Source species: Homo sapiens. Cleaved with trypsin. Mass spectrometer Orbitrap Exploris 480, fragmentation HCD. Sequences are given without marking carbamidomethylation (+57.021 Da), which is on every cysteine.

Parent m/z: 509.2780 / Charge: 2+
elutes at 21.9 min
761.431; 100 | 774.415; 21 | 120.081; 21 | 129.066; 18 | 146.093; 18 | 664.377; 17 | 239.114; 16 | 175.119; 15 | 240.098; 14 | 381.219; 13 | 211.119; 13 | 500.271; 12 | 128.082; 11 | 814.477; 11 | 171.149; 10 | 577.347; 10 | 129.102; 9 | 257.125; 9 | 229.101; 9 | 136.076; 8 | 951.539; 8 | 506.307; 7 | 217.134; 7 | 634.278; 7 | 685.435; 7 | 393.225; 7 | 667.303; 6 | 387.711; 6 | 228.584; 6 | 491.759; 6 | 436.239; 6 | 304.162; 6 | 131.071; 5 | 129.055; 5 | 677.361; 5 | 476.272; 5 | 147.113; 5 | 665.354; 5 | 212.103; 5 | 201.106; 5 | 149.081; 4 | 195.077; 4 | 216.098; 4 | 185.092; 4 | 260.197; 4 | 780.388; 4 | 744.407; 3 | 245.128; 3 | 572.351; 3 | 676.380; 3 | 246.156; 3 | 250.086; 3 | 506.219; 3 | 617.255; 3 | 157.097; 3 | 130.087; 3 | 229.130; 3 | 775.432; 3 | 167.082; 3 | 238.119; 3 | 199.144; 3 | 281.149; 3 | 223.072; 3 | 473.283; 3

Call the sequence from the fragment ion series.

Precursor record: m/z 509.2780 | charge 2+ | neutral mass 1016.541 Da.

y ladder from the C-terminus, baseline water + proton = 19.018:
y1 175.119: +156.101 = R
y2 246.156: +71.037 = A
y3 393.225: +147.069 = F
y4 506.307: +113.082 = L/I
y5 577.347: +71.040 = A
y6 664.377: +87.030 = S
y7 761.431: +97.054 = P
Interval from the last y ion to the full peptide (MH+): 256.12 = possibly Q + Q

These steps get as far as <gap 256.12>PSALFAR, leaving the gaps open. Leu and Ile weigh the same, so both are written L.

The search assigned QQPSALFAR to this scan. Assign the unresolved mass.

256.12 = QQ (calculated 256.117)
Calculated mass 1016.540 Da; observed 1016.541 Da.

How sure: 0.99
Ion assignments:
mz,ion
175.119,y1
246.156,y2
393.225,y3
506.307,y4
577.347,y5
664.377,y6
761.431,y7
381.219,y7(2+)
257.125,b2
744.407,y7-NH3
436.239,y8-H2O(2+)
239.114,b2-H2O
240.098,b2-NH3
229.130,a2
500.271,parent-H2O(2+)
157.097,internal PS-CO
167.082,internal PS-H2O
185.092,internal PS
120.081,imm F
Likely also present: VVSQYHELVVQAR (3+), giving b2 199.144, y4 473.283, y5 572.351, y6 685.435, y7 814.477, y8 951.539